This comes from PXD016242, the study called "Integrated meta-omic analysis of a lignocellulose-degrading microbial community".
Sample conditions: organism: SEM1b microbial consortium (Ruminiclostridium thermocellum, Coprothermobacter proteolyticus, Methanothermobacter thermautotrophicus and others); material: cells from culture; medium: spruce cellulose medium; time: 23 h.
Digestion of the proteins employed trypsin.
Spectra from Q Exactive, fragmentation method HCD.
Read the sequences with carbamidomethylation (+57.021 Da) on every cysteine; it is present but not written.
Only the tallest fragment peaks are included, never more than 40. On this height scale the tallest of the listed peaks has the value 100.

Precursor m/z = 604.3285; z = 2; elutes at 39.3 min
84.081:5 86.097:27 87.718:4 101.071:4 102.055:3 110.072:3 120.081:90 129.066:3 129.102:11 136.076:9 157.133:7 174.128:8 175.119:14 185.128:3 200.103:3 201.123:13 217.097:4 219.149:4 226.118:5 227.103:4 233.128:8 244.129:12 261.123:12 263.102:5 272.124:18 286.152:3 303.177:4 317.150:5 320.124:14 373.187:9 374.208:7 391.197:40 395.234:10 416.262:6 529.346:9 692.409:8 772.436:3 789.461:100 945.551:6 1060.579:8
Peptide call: FN[Deamidated]GVPYIIQR (99%)
Modifications: deamidation on N2 | Molecular formula: C57H86N14O15 | Theoretical neutral mass: 1206.6397 Da | Matched intensity: 71% | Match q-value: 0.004 | Organism: Acetivibrio thermocellus
Fragment ions: y1 at 175.119, y2 at 303.177, y3 at 416.262, y4 at 529.346, y5 at 692.409, y6 at 789.461, y6^2 at 395.234, y8 at 945.551, y9 at 1060.579, b2 at 263.102, b3 at 320.124, y2-17 at 286.152, y6-17 at 772.436, internal-PY-28 at 233.128, internal-PY at 261.123, internal-N[Deamidated]GV at 272.124, internal-PYI at 374.208, immonium L/I at 86.097, immonium Q at 101.071, immonium F at 120.081, immonium Y at 136.076